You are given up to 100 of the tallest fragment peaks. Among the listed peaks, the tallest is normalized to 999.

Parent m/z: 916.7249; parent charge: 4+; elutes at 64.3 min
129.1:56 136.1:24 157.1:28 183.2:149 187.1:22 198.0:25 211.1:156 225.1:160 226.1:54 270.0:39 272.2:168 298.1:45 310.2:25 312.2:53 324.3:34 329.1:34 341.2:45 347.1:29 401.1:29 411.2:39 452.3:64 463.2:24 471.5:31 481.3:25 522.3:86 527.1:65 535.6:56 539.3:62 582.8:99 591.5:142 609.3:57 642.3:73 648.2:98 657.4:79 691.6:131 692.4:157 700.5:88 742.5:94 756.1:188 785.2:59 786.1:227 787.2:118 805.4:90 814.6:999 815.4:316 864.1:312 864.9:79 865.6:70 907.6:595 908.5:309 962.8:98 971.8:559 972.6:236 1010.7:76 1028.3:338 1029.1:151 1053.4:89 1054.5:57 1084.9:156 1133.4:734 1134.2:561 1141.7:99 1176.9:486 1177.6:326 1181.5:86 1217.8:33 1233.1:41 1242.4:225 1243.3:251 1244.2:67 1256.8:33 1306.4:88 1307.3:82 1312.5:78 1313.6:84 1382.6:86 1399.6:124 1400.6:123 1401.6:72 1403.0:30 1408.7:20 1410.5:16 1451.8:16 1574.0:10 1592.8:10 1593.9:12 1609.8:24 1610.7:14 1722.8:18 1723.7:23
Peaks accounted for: y2 (272.2); y3 (401.1); y14++ (742.5); y15++ (786.1); y16++ (814.6); y17++ (864.1); y18++ (907.6); y19++ (971.8); y20++ (1028.3); y21++ (1084.9); y22++ (1133.4); y22+++ (756.1); y23++ (1176.9); y24++ (1242.4); y25++ (1306.4); b2 (225.1); b5 (522.3); b6 (609.3); b9++ (463.2); b10 (1053.4); b11 (1181.5); b11++ (591.5); b12 (1312.5); b13 (1399.6); b13++ (700.5); b15 (1609.8); b15++ (805.4); b16 (1722.8); b22++ (1141.7); y1-H2O (157.1); y4-H2O (539.3); y19-H2O++ (962.8); y13 or b13-NH3 (1382.6); b10 iso1 (1054.5); b13 iso1 (1400.6); b15 iso1 (1610.7); b16 iso1 (1723.7)
Peptide call: SHPSLSTTNQQMSPIIQSVGSTSSSPALLGIREPR 0.99
Elemental formula: C154H259N47O54S | Precursor mass error: +0.5 ppm | Bonds covered: 19 of 34 | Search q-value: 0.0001 | From protein: Plakophilin-4 (Pkp4, Q68FH0) | Location: 1024-1058 | Protein's organism: Mus musculus | Observed mass: 3662.870 Da | Order taken from the database: S1-H2, P3-L5, T7-N9, S23-R32, P34-R35

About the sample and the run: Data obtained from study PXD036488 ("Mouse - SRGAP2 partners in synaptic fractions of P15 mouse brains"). The material is from Mus musculus. Enzyme: trypsin. Spectra were recorded on Orbitrap Fusion using HCD fragmentation. MS2 resolution: low (0.5 m/z tolerance).